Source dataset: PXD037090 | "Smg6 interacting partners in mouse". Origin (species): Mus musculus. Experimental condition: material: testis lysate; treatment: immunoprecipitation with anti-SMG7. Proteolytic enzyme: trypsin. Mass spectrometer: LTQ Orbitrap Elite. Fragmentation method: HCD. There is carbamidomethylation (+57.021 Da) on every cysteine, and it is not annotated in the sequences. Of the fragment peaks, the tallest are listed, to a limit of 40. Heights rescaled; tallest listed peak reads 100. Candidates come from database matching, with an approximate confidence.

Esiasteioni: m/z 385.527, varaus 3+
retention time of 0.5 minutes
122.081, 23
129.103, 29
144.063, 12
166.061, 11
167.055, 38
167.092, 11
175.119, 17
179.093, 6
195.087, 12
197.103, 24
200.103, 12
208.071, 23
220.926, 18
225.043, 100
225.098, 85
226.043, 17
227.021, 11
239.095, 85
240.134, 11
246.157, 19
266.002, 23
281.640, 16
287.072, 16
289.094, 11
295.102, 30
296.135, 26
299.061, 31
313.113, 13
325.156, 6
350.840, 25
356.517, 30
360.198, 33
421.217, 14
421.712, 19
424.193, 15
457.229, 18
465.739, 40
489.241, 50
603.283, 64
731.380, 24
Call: SHAQKNENAR
Assignment confidence: high
Not ruled out: none close
Mods: none | Formula: C45H75N19O17 | Calculated mass: 1153.5588 Da | Explained intensity: 46% | Organism: Mus musculus | Precursor neutral mass: 1153.559 Da
Ions assigned:
122.081, 23 ?
129.103, 29 ?
144.063, 12 ?
166.061, 11 ?
167.055, 38 ?
167.092, 11 ?
175.119, 17 y1
179.093, 6 ?
195.087, 12 ?
197.103, 24 a2
200.103, 12 int AQ
208.071, 23 ?
220.926, 18 ?
225.043, 100 ?
225.098, 85 b2
226.043, 17 ?
227.021, 11 ?
239.095, 85 ?
240.134, 11 ?
246.157, 19 y2
266.002, 23 ?
281.640, 16 ?
287.072, 16 ?
289.094, 11 ?
295.102, 30 ?
296.135, 26 b3
299.061, 31 ?
313.113, 13 ?
325.156, 6 b6-NH3 2+
350.840, 25 ?
356.517, 30 y9 3+
360.198, 33 y3
421.217, 14 y7-H2O 2+
421.712, 19 y7-NH3 2+
424.193, 15 b4
457.229, 18 y8-NH3 2+
465.739, 40 y8 2+
489.241, 50 y4
603.283, 64 y5
731.380, 24 y6